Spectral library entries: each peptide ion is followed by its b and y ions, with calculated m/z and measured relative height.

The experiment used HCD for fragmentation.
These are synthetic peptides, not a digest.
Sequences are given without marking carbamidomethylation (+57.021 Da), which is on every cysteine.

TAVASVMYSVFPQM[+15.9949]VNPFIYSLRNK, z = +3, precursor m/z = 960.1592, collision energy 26
147.113=4 [y1] 173.092=49 [b2] 261.156=4 [y2] 272.160=48 [b3] 343.198=23 [b4]
417.257=4 [y3] 430.230=16 [b5] 529.298=16 [b6] 530.341=4 [y4] 569.324=9 [y9++]
617.373=17 [y5] 626.346=3 [y10++] 660.339=6 [b7] 749.398=4 [y12++] 780.436=28 [y6]
813.427=3 [y13++] 823.402=3 [b8] 861.953=100 [y14++] 893.520=4 [y7] 935.488=84 [y15++]
985.022=22 [y16++] 1028.538=51 [y17++] 1110.070=67 [y18++] 1137.641=28 [y9] 1175.590=75 [y19++]
1225.124=23 [y20++] 1251.684=19 [y10] 1268.640=28 [y21++] 1304.159=30 [y22++] 1350.753=7 [y11]
1353.693=10 [y23++] 1497.788=4 [y12] 1625.847=3 [y13] 1722.900=20 [y14] 1869.968=4 [y15]

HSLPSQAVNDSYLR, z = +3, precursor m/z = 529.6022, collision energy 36
175.119=26 [y1] 218.121=2 [b4++] 225.098=27 [b2] 261.637=6 [b5++] 288.203=8 [y2]
325.666=2 [b6++] 338.182=54 [b3] 361.185=7 [b7++] 384.188=5 [y6++] 435.235=2 [b4]
451.266=10 [y3] 522.267=15 [b5] 538.298=61 [y4] 650.326=25 [b6] 653.325=27 [y5]
721.363=29 [b7] 767.368=100 [y6] 820.431=2 [b8] 866.437=31 [y7] 937.474=18 [y8]

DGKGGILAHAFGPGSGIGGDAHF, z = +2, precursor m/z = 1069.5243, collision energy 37
166.086=2 [y1] 301.151=7 [b3] 303.145=100 [y2] 358.172=9 [b4] 374.182=29 [y3]
415.194=30 [b5] 489.209=8 [y4] 528.278=37 [b6] 546.231=12 [y5] 603.252=46 [y6]
641.362=12 [b7] 711.860=4 [b16++] 716.336=8 [y7] 773.358=16 [y8] 849.458=28 [b9]
860.390=12 [y9] 917.411=10 [y10] 920.495=24 [b10] 986.985=2 [b22++] 1012.011=2 [y22++]
1014.464=29 [y11] 1067.563=12 [b11] 1071.485=31 [y12] 1218.554=15 [y13] 1289.591=10 [y14]
1422.712=2 [b16] 1426.650=5 [y15]

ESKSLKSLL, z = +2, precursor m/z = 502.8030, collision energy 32
132.102=100 [y1] 217.082=13 [b2] 245.186=64 [y2] 332.218=9 [y3] 337.198=2 [b6++]
345.177=9 [b3] 380.714=13 [b7++] 394.766=45 [y7++] 432.209=22 [b4] 437.256=45 [b8++]
438.282=55 [y8++] 460.313=61 [y4] 545.293=31 [b5] 573.397=33 [y5] 660.429=89 [y6]
673.388=26 [b6] 760.420=21 [b7] 788.524=32 [y7] 873.504=17 [b8] 875.556=3 [y8]

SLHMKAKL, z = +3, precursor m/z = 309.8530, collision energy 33
132.102=46 [y1] 201.123=12 [b2] 260.197=72 [y2] 331.234=44 [y3] 338.182=41 [b3]
364.218=100 [y6++] 459.329=37 [y4] 590.369=50 [y5] 597.318=12 [b5] 727.428=16 [y6]

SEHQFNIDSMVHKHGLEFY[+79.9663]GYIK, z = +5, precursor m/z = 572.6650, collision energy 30
147.113=51 [y1] 217.082=9 [b2] 260.197=22 [y2] 354.141=25 [b3] 372.159=18 [b6++]
435.694=9 [y6++] 480.282=25 [y4] 482.199=46 [b4] 524.585=6 [y12+++] 557.608=12 [y13+++]
601.288=27 [y14+++] 629.268=49 [b5] 630.299=52 [y15+++] 653.797=18 [y10++] 668.641=100 [y16+++]
706.336=34 [y17+++] 713.314=6 [b12++] 717.844=16 [y11++] 723.311=36 [y5] 743.311=50 [b6]
786.374=54 [y12++] 835.908=33 [y13++] 870.380=28 [y6] 901.428=13 [y14++] 944.944=22 [y15++]
999.422=10 [y7] 1002.458=25 [y16++] 1169.528=9 [y9] 1306.587=7 [y10]